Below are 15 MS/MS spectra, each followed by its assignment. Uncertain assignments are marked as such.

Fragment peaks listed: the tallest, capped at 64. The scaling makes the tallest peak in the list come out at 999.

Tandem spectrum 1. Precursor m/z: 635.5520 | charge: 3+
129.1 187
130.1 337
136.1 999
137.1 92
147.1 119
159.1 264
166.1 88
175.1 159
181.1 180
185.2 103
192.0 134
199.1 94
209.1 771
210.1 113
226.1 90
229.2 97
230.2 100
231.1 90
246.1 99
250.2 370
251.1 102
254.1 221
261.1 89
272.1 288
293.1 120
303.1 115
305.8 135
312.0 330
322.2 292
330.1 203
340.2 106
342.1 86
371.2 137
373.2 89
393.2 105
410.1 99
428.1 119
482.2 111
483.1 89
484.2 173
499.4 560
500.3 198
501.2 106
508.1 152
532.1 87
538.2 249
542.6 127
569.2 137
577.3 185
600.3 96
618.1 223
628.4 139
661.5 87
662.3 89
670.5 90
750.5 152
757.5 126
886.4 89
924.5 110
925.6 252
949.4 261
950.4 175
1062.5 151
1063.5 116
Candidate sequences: {"SS(+79.97)DWS(+79.97)S(+79.97)EEEEPVRK": 0.50, "S(+79.97)SDWS(+79.97)S(+79.97)EEEEPVRK": 0.30, "S(+79.97)S(+79.97)DWSS(+79.97)EEEEPVRK": 0.15, "S(+79.97)S(+79.97)DWS(+79.97)SEEEEPVRK": 0.05}
Protein's organism: Mus musculus
Annotated peaks (first sequence):
| m/z | ion |
|---|---|
| 129.1 | y1-H2O |
| 130.1 | y1-NH3 |
| 147.1 | y1 |
| 159.1 | imm. W |
| 250.2 | y4++ |
| 272.1 | b3-H3PO4 |
| 303.1 | y2 |
| 342.1 | a3 |
| 499.4 | y4 |
| 500.3 | y4 iso1 |
| 508.1 | y8++ |
| 538.2 | b4-H2O |
| 628.4 | y5 |
| 757.5 | y6 |
| 886.4 | y7 |

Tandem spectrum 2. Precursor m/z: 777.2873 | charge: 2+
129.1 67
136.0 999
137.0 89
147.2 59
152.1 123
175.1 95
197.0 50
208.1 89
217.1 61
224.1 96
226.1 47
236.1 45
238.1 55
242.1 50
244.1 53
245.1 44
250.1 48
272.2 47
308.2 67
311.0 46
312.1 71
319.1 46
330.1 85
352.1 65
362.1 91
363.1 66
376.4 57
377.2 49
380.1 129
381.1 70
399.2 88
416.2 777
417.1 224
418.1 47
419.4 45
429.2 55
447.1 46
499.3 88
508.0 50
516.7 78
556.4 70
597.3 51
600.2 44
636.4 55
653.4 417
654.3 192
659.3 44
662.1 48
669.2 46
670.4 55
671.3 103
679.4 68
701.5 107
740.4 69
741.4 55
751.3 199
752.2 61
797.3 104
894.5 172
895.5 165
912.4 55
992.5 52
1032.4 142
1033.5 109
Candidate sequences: {"SGYSS(+79.97)PGSPGT(+79.97)PGSR": 0.55, "SGYS(+79.97)SPGSPGT(+79.97)PGSR": 0.40}
Protein's organism: Mus musculus
Annotated peaks (first sequence):
| m/z | ion |
|---|---|
| 136.0 | imm. Y |
| 175.1 | y1 |
| 244.1 | y2-H2O |
| 308.2 | b3 |
| 319.1 | y3 |
| 399.2 | y4-NH3 or y9-H3PO4++ |
| 416.2 | y4 |
| 417.1 | y4 iso1 |
| 499.3 | y5-H3PO4 |
| 556.4 | y6-H3PO4 |
| 597.3 | y5 |
| 653.4 | y7-H3PO4 |
| 654.3 | y6 |
| 659.3 | b6 |
| 740.4 | y8-H3PO4 |
| 751.3 | y7 |
| 752.2 | y7 iso1 |
| 797.3 | y9-H3PO4 |
| 894.5 | y10-H3PO4 |
| 992.5 | y10 |

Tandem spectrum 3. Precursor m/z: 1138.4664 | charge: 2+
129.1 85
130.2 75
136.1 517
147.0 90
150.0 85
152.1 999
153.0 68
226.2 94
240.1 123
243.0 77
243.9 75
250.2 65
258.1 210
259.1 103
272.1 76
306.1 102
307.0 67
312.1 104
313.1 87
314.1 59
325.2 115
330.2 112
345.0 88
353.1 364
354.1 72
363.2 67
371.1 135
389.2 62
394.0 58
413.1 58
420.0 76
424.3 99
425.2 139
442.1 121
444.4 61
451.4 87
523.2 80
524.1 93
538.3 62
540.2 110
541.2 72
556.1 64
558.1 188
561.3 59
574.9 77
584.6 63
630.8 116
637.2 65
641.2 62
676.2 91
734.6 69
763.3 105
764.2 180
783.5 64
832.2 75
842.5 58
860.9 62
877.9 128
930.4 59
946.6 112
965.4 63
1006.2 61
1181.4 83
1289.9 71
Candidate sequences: no peptide assigned

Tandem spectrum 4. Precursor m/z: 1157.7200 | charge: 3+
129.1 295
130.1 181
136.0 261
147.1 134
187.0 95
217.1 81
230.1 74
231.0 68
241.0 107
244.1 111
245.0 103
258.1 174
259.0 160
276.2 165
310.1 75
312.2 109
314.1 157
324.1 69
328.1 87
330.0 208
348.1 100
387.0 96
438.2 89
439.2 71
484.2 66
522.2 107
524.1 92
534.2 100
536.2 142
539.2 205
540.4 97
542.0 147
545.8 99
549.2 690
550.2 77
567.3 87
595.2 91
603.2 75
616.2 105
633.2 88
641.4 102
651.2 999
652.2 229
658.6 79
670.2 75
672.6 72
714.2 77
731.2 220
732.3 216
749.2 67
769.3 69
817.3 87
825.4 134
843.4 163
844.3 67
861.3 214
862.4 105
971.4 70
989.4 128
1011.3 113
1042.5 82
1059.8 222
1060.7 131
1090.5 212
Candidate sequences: {"DES(+79.97)EDT(+79.97)KEEEEGGEGEEEDTKES(+79.97)EEEEK": 0.95}
Mods: phosphorylation on S3, phosphorylation on T6 and phosphorylation on S23
Bonds covered: 3 of 27
Protein's organism: Mus musculus
Stretches of unproven order: D1-E24
Annotated peaks:
| m/z | ion |
|---|---|
| 129.1 | y1-H2O |
| 147.1 | y1 |
| 217.1 | a2 |
| 258.1 | y2-H2O |
| 276.2 | y2 |
| 314.1 | b3-H3PO4 |
| 534.2 | y4 |
| 749.2 | b13-H3PO4++ |
| 825.4 | y14-H3PO4++ |
| 861.3 | y7-H3PO4 |
| 862.4 | y7-H3PO4 iso1 |
| 971.4 | b17-H3PO4++ |
| 989.4 | y8-H3PO4 |
| 1011.3 | b17-H2O++ or y18-H3PO4++ |
| 1090.5 | y9-H3PO4 |

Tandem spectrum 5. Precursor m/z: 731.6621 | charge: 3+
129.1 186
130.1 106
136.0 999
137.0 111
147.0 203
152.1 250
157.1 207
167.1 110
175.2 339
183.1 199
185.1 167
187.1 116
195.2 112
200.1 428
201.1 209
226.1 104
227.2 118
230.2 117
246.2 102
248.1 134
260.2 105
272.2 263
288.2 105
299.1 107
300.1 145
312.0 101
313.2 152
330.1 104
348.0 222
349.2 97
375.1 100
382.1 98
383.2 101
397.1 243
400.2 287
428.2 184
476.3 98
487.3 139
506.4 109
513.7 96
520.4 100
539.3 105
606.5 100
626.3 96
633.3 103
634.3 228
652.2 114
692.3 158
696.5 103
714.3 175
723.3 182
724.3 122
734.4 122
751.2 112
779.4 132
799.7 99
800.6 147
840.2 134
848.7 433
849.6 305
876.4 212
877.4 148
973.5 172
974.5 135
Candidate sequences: {"AQLSPPSDQES(+79.97)PPSSETSIR": 0.90, "AQLSPPS(+79.97)DQESPPSSETSIR": 0.10}
Mods: phosphorylation on S11
Bonds covered: 12 of 19
Protein's organism: Mus musculus
Stretches of unproven order: A1-Q2, S7-S11, S15-E16
Annotated peaks (first sequence):
| m/z | ion |
|---|---|
| 157.1 | y1-H2O or b3++ |
| 175.2 | y1 |
| 183.1 | b2-NH3 |
| 200.1 | b2 |
| 288.2 | y2 |
| 313.2 | b3 |
| 375.1 | y3 |
| 383.2 | b4-NH3 |
| 400.2 | b4 |
| 476.3 | y4 |
| 692.3 | y6 |
| 751.2 | b14++ or y14-H3PO4++ |
| 779.4 | y7 |
| 800.6 | y14++ |
| 848.7 | y15++ or y16-H3PO4++ |
| 876.4 | y8 |
| 877.4 | y8 iso1 |
| 973.5 | y9 |
| 974.5 | y9 iso1 |

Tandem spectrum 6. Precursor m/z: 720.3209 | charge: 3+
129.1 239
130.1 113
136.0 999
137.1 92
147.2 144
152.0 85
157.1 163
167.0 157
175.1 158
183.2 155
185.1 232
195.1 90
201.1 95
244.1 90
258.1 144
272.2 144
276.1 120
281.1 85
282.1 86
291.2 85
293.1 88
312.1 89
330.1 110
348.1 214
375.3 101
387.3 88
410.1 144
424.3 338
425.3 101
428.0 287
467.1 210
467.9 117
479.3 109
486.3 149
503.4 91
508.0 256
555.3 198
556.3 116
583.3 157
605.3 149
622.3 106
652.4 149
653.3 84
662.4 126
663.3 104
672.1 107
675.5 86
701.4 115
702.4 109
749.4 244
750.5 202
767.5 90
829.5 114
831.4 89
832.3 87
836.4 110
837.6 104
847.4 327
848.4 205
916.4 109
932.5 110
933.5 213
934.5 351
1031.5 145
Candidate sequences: {"LS(+79.97)PAKSPSLS(+79.97)PSPPS(+79.97)PIEK": 0.40, "LSPAKS(+79.97)PSLS(+79.97)PSPPS(+79.97)PIEK": 0.35, "LS(+79.97)PAKS(+79.97)PSLSPSPPS(+79.97)PIEK": 0.05, "LSPAKSPS(+79.97)LS(+79.97)PSPPS(+79.97)PIEK": 0.05}
Protein's organism: Mus musculus
Annotated peaks (first sequence):
| m/z | ion |
|---|---|
| 147.2 | y1 |
| 183.2 | b2-H3PO4 |
| 276.1 | y2 |
| 281.1 | b2 |
| 424.3 | y7++ |
| 479.3 | b5-H3PO4 |
| 486.3 | y4 |
| 555.3 | y5-H3PO4 |
| 652.4 | y6-H3PO4 |
| 653.3 | y5 |
| 749.4 | y7-H3PO4 |
| 831.4 | b8-NH3 |
| 836.4 | y8-H3PO4 |
| 847.4 | y7 |
| 916.4 | y8-H2O |
| 934.5 | y8 |
| 1031.5 | y9 |

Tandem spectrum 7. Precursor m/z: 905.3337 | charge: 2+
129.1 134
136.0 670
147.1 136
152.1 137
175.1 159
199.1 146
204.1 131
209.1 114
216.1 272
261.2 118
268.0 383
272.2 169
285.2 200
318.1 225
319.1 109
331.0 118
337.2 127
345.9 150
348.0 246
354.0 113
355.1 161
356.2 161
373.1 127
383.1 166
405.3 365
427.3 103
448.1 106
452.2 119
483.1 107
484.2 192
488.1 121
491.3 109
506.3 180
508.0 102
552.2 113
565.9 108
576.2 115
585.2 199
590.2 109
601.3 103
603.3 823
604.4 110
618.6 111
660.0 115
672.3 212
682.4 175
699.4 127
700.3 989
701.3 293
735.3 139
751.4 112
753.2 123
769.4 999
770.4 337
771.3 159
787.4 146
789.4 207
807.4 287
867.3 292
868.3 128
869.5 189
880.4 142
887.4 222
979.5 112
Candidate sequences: {"SQS(+79.97)SDTEQPS(+79.97)PTSGGGK": 0.70, "SQSSDT(+79.97)EQPS(+79.97)PTSGGGK": 0.15, "SQSS(+79.97)DTEQPS(+79.97)PTSGGGK": 0.05}
Protein's organism: Mus musculus
Annotated peaks (first sequence):
| m/z | ion |
|---|---|
| 147.1 | y1 |
| 199.1 | b2-NH3 |
| 204.1 | y2 |
| 216.1 | b2 |
| 261.2 | y3 |
| 285.2 | b3-H3PO4 |
| 318.1 | y4 |
| 355.1 | a3 |
| 383.1 | b3 |
| 405.3 | y5 |
| 452.2 | b4-H2O |
| 506.3 | y6 |
| 585.2 | y7-H2O or b5 |
| 603.3 | y7 |
| 604.4 | y7 iso1 |
| 672.3 | y8-H3PO4 |
| 753.2 | y8-NH3 |
| 769.4 | y9-H3PO4 |
| 770.4 | y9-H3PO4 iso1 |
| 867.3 | y9 |
| 868.3 | y9 iso1 |

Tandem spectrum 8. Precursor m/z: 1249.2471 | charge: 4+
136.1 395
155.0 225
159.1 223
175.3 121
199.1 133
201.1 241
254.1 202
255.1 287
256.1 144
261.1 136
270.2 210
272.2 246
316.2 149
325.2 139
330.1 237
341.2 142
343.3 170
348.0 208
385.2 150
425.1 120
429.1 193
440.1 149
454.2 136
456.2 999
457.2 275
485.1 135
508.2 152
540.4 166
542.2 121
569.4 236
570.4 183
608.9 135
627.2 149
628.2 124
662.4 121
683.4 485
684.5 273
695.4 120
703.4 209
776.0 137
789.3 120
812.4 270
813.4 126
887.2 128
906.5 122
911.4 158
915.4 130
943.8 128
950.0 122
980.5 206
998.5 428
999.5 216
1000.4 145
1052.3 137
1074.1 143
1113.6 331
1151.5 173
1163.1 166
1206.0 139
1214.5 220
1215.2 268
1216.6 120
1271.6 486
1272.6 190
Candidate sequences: unassigned

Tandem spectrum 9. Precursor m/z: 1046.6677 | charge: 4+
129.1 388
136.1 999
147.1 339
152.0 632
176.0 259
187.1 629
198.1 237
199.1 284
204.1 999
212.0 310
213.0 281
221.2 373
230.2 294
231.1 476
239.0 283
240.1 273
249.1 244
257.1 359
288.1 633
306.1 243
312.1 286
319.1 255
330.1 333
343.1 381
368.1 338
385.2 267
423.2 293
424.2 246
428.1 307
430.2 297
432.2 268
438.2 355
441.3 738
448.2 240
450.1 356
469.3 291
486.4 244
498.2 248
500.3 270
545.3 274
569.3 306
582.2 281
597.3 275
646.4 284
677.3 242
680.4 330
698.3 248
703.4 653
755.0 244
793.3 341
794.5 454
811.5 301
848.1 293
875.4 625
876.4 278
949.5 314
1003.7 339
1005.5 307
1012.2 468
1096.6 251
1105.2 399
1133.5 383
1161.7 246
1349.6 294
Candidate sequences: unidentified

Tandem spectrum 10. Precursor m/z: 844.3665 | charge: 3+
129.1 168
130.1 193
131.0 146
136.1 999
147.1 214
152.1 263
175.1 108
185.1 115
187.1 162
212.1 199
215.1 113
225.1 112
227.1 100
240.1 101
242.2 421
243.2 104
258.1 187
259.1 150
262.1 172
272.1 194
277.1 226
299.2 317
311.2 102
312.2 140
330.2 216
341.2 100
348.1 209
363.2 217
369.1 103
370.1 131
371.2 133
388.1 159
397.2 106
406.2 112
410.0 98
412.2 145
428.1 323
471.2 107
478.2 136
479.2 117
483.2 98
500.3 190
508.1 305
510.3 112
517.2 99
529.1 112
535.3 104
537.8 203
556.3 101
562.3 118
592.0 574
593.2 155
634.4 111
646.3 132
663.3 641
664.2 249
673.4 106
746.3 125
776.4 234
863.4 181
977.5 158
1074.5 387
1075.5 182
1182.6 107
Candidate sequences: {"LQEEFEATLGGS(+79.97)DPNSIANDTDK": 0.50, "LQEEFEAT(+79.97)LGGSDPNSIANDTDK": 0.45}
Protein's organism: Mus musculus
Annotated peaks (first sequence):
| m/z | ion |
|---|---|
| 129.1 | y1-H2O |
| 130.1 | y1-NH3 |
| 147.1 | y1 |
| 225.1 | b2-NH3 |
| 242.2 | b2 |
| 262.1 | y2 |
| 363.2 | y3 |
| 371.2 | b3 |
| 478.2 | y4 |
| 483.2 | b4-NH3 |
| 500.3 | b4 |
| 537.8 | y10++ |
| 663.3 | y6 |
| 664.2 | y6 iso1 |
| 776.4 | y7 or b6 |
| 863.4 | y8 |
| 977.5 | y9 |
| 1074.5 | y10 |
| 1075.5 | y10 iso1 |

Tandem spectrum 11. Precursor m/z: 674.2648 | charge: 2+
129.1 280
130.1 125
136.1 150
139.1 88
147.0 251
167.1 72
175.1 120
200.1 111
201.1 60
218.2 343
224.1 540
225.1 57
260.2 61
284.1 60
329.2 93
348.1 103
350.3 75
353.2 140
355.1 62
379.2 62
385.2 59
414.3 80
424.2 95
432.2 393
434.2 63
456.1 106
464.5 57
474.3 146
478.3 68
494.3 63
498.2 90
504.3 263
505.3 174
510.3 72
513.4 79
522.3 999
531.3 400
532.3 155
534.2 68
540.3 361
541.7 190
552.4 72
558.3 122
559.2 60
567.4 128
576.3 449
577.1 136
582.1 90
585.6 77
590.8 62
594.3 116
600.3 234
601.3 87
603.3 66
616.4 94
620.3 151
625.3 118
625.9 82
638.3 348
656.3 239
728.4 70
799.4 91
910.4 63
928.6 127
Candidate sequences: {"S(+79.97)PGEAKS(+79.97)PSEAK": 0.99}
Mods: phosphorylation on S1 and phosphorylation on S7
Bonds covered: 6 of 11
Protein's organism: Mus musculus
Stretches of unproven order: P2-A5, K6-S7, S9-E10
Annotated peaks:
| m/z | ion |
|---|---|
| 129.1 | y1-H2O |
| 147.0 | y1 |
| 167.1 | b2-H3PO4 |
| 200.1 | y2-H2O |
| 218.2 | y2 |
| 224.1 | b3-H3PO4 |
| 329.2 | y3-H2O |
| 353.2 | b4-H3PO4 |
| 424.2 | b5-H3PO4 |
| 434.2 | y4 |
| 494.3 | a5 |
| 513.4 | y5-H2O |
| 522.3 | b5 |
| 531.3 | y5 |
| 532.3 | y5 iso1 |
| 552.4 | b6-H3PO4 |
| 590.8 | y11++ |
| 600.3 | y6-H3PO4 |
| 601.3 | y6-H3PO4 iso1 |
| 625.3 | p-H3PO4++ |
| 728.4 | y7-H3PO4 |
| 799.4 | y8-H3PO4 |
| 928.6 | y9-H3PO4 |

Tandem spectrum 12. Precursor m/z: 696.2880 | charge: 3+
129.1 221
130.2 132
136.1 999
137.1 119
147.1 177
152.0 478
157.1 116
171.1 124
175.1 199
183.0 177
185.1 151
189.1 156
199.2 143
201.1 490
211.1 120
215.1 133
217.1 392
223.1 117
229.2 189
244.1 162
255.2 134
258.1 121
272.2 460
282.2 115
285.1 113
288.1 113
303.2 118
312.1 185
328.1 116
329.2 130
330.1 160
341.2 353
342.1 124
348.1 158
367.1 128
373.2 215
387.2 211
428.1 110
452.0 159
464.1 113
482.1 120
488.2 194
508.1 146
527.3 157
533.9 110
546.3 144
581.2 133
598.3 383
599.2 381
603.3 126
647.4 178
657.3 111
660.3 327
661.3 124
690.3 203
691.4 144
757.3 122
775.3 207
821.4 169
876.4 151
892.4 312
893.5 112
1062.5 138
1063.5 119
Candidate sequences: {"EVVDTLS(+79.97)NGSETDGDDTPR": 0.60, "EVVDTLSNGS(+79.97)ETDGDDTPR": 0.35}
Protein's organism: Mus musculus
Annotated peaks (first sequence):
| m/z | ion |
|---|---|
| 157.1 | y1-H2O |
| 175.1 | y1 |
| 201.1 | a2 |
| 211.1 | b2-H2O |
| 229.2 | b2 |
| 255.2 | y2-NH3 |
| 272.2 | y2 |
| 328.1 | b3 |
| 373.2 | y3 |
| 488.2 | y4 |
| 603.3 | y5 |
| 657.3 | b6 |
| 660.3 | y6 |
| 661.3 | y6 iso1 |
| 690.3 | p-H2O+++ |
| 757.3 | y7-H2O |
| 775.3 | y7 |
| 876.4 | y8 |

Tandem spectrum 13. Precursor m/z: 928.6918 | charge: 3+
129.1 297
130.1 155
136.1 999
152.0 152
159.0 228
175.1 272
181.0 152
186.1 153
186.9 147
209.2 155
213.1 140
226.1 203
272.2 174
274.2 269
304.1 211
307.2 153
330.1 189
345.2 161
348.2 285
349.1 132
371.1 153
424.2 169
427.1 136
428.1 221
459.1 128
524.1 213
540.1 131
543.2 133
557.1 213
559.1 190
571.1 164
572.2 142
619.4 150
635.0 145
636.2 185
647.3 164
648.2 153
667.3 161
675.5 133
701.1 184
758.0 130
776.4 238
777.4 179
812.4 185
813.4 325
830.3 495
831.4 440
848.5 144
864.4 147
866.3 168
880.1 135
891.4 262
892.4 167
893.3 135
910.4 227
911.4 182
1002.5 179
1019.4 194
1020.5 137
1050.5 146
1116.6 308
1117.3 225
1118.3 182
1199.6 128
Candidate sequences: no peptide assigned

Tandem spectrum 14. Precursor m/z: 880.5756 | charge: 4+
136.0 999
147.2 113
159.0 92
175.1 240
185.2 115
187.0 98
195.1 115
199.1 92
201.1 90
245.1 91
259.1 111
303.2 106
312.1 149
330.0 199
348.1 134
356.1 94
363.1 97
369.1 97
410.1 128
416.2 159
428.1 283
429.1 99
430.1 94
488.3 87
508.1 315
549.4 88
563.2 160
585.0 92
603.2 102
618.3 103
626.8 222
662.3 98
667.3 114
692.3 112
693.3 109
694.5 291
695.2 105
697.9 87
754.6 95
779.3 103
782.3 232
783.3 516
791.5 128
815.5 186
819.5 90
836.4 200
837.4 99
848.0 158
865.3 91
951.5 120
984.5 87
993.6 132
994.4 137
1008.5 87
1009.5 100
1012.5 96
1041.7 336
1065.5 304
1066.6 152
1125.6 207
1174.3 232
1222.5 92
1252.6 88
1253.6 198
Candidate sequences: {"SDDTSDEDFVEEAGEEDGGS(+79.97)DGMGGDGSEFLQR": 0.45, "S(+79.97)DDTSDEDFVEEAGEEDGGSDGMGGDGSEFLQR": 0.30, "SDDTS(+79.97)DEDFVEEAGEEDGGSDGMGGDGSEFLQR": 0.05, "SDDT(+79.97)SDEDFVEEAGEEDGGSDGMGGDGSEFLQR": 0.05}
Protein's organism: Mus musculus
Annotated peaks (first sequence):
| m/z | ion |
|---|---|
| 175.1 | y1 |
| 303.2 | y2 |
| 416.2 | y3 |
| 563.2 | y4 |
| 603.2 | b6-H2O |
| 692.3 | y5 |
| 779.3 | y6 |
| 836.4 | y7 |
| 837.4 | y7 iso1 |
| 865.3 | b8 |
| 951.5 | y8 |
| 994.4 | b9-H2O |
| 1008.5 | y9 |
| 1065.5 | y10 |
| 1066.6 | y10 iso1 |
| 1222.5 | b11-H2O |
| 1253.6 | y12 |

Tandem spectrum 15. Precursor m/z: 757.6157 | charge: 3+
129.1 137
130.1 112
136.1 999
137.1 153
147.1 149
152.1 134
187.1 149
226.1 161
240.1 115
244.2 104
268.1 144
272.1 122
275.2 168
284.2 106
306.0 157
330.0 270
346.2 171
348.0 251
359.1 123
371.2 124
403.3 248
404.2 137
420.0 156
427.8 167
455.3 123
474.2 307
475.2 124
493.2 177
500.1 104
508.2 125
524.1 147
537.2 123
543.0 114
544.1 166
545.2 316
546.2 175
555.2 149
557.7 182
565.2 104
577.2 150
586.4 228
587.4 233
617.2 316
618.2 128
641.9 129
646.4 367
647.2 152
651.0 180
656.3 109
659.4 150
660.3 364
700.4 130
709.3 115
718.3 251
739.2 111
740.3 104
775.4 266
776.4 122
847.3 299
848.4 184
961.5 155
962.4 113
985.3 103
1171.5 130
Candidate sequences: {"SDREETES(+79.97)S(+79.97)EGEETAAGAGAK": 0.95}
Mods: phosphorylation on S8 and phosphorylation on S9
Bonds covered: 13 of 20
Protein's organism: Mus musculus
Stretches of unproven order: S1-R3, S8-E10, G11-E12, G19-A20
Annotated peaks:
| m/z | ion |
|---|---|
| 129.1 | y1-H2O |
| 147.1 | y1 |
| 275.2 | y3 |
| 346.2 | y4 |
| 359.1 | b3 |
| 403.3 | y5 |
| 474.2 | y6 |
| 475.2 | y6 iso1 |
| 545.2 | y7 |
| 617.2 | b5 |
| 618.2 | b5 iso1 |
| 646.4 | y8 |
| 647.2 | y8 iso1 |
| 718.3 | b6 |
| 775.4 | y9 |
| 776.4 | y9 iso1 |
| 847.3 | b7 |
| 848.4 | b7 iso1 |
| 961.5 | y11 |
| 962.4 | y11 iso1 |

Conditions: Organism(s): Mus musculus. Measured on Orbitrap Fusion Lumos. Expect fragment mass errors of up to 0.5 m/z.